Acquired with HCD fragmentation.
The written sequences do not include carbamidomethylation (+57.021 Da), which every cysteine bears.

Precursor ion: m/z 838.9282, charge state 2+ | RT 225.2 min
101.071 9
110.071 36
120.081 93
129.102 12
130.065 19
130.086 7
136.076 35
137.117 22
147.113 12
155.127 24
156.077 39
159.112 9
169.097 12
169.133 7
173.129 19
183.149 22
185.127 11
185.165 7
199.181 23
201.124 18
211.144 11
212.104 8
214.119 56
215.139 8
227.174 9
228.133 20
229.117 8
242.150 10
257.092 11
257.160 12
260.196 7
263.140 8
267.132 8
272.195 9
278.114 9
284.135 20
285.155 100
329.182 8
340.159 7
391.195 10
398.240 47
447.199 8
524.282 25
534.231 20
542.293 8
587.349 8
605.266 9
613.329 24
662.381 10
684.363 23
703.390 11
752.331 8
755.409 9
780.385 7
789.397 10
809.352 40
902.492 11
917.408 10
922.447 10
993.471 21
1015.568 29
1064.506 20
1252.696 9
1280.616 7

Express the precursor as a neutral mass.
That works out to 1675.842 Da: (m/z − 1.00728) × 2.

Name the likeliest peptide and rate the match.
[+43.0058]-LGALSGAAALGFASYGAH - very strong

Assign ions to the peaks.
y1+ at 156.08, y3+ at 284.14, y4+ at 447.20, y5+ at 534.23, y6+ at 605.27, y7+ at 752.33, y8+ at 809.35, y9+ at 922.45, y10+ at 993.47, y11+ at 1064.51, b2+ at 214.12, b3+ at 285.16, b4+ at 398.24, b6+ at 542.29, b7+ at 613.33, b8+ at 684.36, b9+ at 755.41, b6-H2O+ at 524.28, a1+ at 129.10, a3+ at 257.16, int(LS-CO) at 173.13, int(AL) at 185.13, int(LS) at 201.12, int(GAL) at 242.15, int(GALS) at 329.18, imm H at 110.07, imm F at 120.08, imm Y at 136.08